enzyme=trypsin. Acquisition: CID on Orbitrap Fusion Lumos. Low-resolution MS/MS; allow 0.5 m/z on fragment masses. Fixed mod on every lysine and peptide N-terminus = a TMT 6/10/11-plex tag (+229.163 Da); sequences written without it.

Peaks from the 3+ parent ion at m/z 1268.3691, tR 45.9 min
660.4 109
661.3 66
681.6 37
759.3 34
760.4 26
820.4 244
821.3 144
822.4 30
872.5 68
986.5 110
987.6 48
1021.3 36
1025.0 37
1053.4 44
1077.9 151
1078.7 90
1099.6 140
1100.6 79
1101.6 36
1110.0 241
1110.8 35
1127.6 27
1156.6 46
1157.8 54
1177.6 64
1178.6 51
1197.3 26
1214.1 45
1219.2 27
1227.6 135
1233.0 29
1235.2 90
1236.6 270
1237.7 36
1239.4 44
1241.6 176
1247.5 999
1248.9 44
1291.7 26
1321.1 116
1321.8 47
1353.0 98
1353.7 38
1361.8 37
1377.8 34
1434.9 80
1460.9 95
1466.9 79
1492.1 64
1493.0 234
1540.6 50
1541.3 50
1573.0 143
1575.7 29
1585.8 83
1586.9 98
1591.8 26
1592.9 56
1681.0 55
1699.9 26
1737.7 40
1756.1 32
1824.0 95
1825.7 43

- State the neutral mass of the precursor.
  3802.085 Da, where the mass equals 3 times (m/z − 1.00728).

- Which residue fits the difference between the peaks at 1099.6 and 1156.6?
  gap=57.0; residue=glycine (G); residue mass=57.0

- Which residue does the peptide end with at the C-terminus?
  Arginine, i.e. R.

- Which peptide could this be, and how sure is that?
  1. TITDVINIGIGGSDLGPLM[Oxidation]VTEALKPYSSGGPR | high

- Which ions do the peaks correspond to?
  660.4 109 b4+
661.3 66 none
681.6 37 none
759.3 34 b5+
760.4 26 none
820.4 244 y8+
821.3 144 y8+ M+1
822.4 30 none
872.5 68 b6+
986.5 110 b7+
987.6 48 b7+ M+1
1021.3 36 none
1025.0 37 none
1053.4 44 none
1077.9 151 none
1078.7 90 none
1099.6 140 b8+
1100.6 79 none
1101.6 36 none
1110.0 241 y19++
1110.8 35 none
1127.6 27 none
1156.6 46 b9+
1157.8 54 none
1177.6 64 y9+
1178.6 51 y9+ M+1
1197.3 26 none
1214.1 45 none
1219.2 27 none
1227.6 135 none
1233.0 29 none
1235.2 90 none
1236.6 270 none
1237.7 36 none
1239.4 44 none
1241.6 176 none
1247.5 999 none
1248.9 44 none
1291.7 26 none
1321.1 116 none
1321.8 47 none
1353.0 98 y25++
1353.7 38 none
1361.8 37 y11+
1377.8 34 none
1434.9 80 none
1460.9 95 none
1466.9 79 none
1492.1 64 none
1493.0 234 none
1540.6 50 none
1541.3 50 none
1573.0 143 none
1575.7 29 none
1585.8 83 b14+
1586.9 98 b14+ M+1
1591.8 26 y13+
1592.9 56 none
1681.0 55 none
1699.9 26 none
1737.7 40 none
1756.1 32 b16+
1824.0 95 none
1825.7 43 none

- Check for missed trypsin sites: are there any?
  No.

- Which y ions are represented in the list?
  y8, y9, y11, y13, y19 and y25.

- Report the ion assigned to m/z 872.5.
  m/z: 872.5 | Ion: b6+ | Description: the first 6 residues (TITDVI), charge 1+

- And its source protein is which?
  Glucose-6-phosphate isomerase (GPI, P06744), residues 148 to 180.